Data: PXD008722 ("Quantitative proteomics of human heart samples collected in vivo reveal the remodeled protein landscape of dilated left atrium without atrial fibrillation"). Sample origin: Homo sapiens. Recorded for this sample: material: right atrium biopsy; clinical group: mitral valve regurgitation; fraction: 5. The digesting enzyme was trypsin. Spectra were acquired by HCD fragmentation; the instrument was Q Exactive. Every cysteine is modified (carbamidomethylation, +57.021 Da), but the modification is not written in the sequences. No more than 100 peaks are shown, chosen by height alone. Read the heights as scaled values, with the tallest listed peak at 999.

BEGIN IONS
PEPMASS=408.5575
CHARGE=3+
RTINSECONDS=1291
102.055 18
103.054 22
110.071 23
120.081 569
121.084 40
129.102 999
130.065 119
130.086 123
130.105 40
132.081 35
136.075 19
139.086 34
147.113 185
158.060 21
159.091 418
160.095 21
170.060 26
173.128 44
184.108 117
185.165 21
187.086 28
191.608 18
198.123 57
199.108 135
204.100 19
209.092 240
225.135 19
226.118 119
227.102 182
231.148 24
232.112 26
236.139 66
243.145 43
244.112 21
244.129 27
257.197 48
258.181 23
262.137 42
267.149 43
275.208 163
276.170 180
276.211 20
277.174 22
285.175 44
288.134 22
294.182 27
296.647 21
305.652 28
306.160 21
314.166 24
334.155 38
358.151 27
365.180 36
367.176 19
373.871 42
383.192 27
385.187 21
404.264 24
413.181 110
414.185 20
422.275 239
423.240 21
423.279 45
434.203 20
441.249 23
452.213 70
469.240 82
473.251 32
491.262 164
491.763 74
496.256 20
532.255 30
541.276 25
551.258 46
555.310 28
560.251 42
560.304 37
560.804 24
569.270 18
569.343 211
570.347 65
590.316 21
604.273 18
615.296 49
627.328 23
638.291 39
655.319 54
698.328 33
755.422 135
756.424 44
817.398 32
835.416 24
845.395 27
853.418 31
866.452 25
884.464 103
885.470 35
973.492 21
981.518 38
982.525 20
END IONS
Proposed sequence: NKPEWFFKK (confidence 0.99)
Elemental formula: C61H86N14O13
Calculated mass: 1222.6499 Da
Error: +0.6 ppm
Intensity explained: 77%
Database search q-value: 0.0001
Protein: Glutathione S-transferase omega-1 (GSTO1, P78417)
Residues: 58-66
Species: Homo sapiens
Observed mass: 1222.651 Da
Residues whose order the peaks leave open: none
Labelled peaks:
  129.102 y1-18
  120.081 imm(F)
  159.091 imm(W)
  209.092 int. PE-18
  422.275 y3
  569.343 y4
  147.113 y1
  227.102 int. PE
  276.170 int. FK
  491.262 y7^2
  275.208 y2
  199.108 int. PE-28
  755.422 y5
  130.086 y1-17
  226.118 b2-17
  413.181 int. PEW
  884.464 y6
  469.240 b4
  491.763 y7^2 M+1
  452.213 b4-17
  570.347 y4 M+1
  655.319 b5
  257.197 y2-18
  423.279 y3 M+1
  756.424 y5 M+1
  285.175 y4^2
  243.145 b2
  560.251 int. PEWF
  130.105 y1-18 M+1
  121.084 imm(F) M+1
  638.291 b5-17
  981.518 y7
  334.155 int. WF
  885.470 y6 M+1
  555.310 y8^2
  866.452 y6-18
  541.276 int. KPEW
  404.264 y3-18
  835.416 int. PEWFFK
  258.181 y2-17
  627.328 a5
  277.174 int. FK M+1
  306.160 int. WF-28
  160.095 imm(W) M+1
  423.240 int. FFK
  276.211 y2 M+1
  982.525 y7 M+1
  414.185 int. PEW M+1
  225.135 b2-18
  102.055 imm(E)